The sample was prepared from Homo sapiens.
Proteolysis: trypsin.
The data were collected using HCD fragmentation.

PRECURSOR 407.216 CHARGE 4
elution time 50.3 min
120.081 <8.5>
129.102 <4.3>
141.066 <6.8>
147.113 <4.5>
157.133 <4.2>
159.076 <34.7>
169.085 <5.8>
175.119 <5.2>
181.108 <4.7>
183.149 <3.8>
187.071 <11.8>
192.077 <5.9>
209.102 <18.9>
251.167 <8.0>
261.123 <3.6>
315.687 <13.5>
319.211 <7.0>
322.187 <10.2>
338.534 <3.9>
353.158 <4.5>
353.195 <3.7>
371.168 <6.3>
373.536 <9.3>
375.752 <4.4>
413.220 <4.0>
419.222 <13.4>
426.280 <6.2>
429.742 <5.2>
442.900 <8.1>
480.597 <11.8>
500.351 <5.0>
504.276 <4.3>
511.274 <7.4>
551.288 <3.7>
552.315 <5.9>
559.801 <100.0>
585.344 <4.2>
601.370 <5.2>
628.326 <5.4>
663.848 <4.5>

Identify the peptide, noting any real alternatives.
DALAHPYLDEGRLR
Confidence: secure, 99%
Also possible: n/a

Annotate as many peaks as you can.
  159.076 a2+
  175.119 y1+
  181.108 AH-CO internal
  187.071 b2+
  209.102 AH internal
  251.167 y4++
  261.123 PY internal
  315.687 y5++
  322.187 LAH internal
  373.536 y9+++
  419.222 y10+++
  429.742 y7++
  442.900 y11+++
  480.597 y12+++
  504.276 y13+++
  511.274 y8++
  551.288 y9-NH3++
  559.801 y9++
  628.326 y10++
  663.848 y11++

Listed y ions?
y1, y4, y5, y7, y8, y9, y10, y11, y12 and y13.

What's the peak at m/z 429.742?
Peak at m/z 429.742, assigned y7++: the last 7 residues (LDEGRLR), charge 2+.

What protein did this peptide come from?
Serine/threonine-protein kinase NLK (NLK, Q9UBE8), residues 420 to 433.

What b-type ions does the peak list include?
b2.